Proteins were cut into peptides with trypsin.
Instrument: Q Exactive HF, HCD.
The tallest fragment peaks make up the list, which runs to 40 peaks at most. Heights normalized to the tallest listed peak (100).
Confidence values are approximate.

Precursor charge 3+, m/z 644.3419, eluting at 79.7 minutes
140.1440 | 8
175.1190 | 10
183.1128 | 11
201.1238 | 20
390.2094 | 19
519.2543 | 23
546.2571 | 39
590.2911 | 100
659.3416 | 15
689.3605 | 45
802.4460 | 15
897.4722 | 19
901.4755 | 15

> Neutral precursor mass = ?
It is 1930.004 Da, since (m/z − 1.00728) × 3 gives that value.

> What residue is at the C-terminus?
Residue: arginine (R).

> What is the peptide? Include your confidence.
EVPLYGDLLELVAETNR
Chance of being right: 99%

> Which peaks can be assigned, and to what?
175.12  y1
390.21  y3
519.25  y4
590.29  y5
689.36  y6
802.45  y7
659.34  b6
201.12  a2
546.26  internal PLYGD

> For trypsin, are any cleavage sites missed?
None.

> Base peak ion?
m/z 590.2911, ion y5, the last 5 residues (AETNR), charge 1+.

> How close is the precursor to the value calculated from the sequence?
From the calculated m/z, 644.3422, an error of -0.5 ppm follows.

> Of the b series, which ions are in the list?
b6.